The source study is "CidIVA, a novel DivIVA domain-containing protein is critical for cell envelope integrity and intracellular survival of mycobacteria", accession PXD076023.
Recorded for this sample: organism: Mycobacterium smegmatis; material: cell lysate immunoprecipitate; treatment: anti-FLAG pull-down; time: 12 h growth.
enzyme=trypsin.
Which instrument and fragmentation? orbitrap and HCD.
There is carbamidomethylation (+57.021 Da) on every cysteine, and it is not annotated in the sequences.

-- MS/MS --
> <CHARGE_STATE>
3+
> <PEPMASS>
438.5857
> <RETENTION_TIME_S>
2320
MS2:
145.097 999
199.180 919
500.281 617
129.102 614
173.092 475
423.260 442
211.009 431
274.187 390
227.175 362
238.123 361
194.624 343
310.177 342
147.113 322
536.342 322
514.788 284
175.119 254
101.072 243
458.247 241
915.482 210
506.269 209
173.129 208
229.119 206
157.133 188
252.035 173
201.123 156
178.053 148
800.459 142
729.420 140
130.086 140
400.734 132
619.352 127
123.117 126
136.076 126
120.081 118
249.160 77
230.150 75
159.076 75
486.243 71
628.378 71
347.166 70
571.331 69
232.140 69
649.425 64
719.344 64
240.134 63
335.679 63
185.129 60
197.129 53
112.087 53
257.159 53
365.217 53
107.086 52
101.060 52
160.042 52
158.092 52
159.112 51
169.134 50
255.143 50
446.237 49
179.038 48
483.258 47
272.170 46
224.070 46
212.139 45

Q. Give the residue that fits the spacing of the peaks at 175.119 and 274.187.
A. Gap: 99.068 | Match: valine (V) | Residue mass: 99.068

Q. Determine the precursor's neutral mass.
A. The calculation (m/z − 1.00728) × 3 returns 1312.735 Da.

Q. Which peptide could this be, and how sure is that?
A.
1. TAILDATKPEVR [confident, 99%]

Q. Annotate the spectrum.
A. [(175.119, "y1"), (274.187, "y2"), (500.281, "y4"), (628.378, "y5"), (729.420, "y6"), (365.217, "y6(2+)"), (800.459, "y7"), (400.734, "y7(2+)"), (915.482, "y8"), (458.247, "y8(2+)"), (514.788, "y9(2+)"), (571.331, "y10(2+)"), (173.092, "b2"), (158.092, "y1-NH3"), (257.159, "y2-NH3"), (483.258, "y4-NH3"), (145.097, "a2"), (112.087, "R-NH3 immonium")]